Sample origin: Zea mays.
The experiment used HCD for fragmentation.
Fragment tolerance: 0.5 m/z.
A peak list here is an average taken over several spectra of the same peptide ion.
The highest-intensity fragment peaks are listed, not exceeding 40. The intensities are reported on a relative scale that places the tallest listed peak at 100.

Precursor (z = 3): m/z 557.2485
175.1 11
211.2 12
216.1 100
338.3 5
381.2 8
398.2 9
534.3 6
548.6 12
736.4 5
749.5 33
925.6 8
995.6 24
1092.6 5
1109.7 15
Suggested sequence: C[Carbamidomethyl]MGDPNADSDHPLLK [possible, 60%]
What each peak is: y9 at 995.6; y10 at 1109.7; b3²⁺ at 175.1; y10-NH3 at 1092.6; b6²⁺ at 338.3